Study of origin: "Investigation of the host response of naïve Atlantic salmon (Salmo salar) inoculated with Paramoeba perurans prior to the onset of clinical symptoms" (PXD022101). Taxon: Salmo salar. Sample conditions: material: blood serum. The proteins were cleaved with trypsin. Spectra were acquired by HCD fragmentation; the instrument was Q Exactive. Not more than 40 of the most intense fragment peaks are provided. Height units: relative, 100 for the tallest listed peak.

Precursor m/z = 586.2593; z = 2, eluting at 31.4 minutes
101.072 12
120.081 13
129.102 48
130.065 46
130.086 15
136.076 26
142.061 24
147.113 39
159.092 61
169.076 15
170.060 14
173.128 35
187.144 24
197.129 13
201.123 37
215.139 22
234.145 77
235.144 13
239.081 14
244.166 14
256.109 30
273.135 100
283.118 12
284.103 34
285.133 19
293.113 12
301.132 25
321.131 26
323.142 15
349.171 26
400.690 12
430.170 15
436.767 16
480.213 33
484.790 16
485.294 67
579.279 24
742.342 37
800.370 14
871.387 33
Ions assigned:
y1 147.113
y2 234.145
y3 349.171
y4 480.213
y5 579.279
y6 742.342
y7 871.387
b2 301.132
b3 430.170
y1-H2O 129.102
y1-NH3 130.086
b2-H2O 283.118
b2-NH3 284.103
a2 273.135
int EY 293.113
Imm-Y 136.076
Imm-W 159.092
Proposed peptide: NWEYVMDSK (high, 99%)
Modified residues: none; Monoisotopic mass: 1170.5016 Da; Mass error: +2.1 ppm; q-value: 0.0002; Protein: Neuropilin (LOC106575102, A0A1S3MUC5); Location: 534-542; Residues the ladder does not order: N1-W2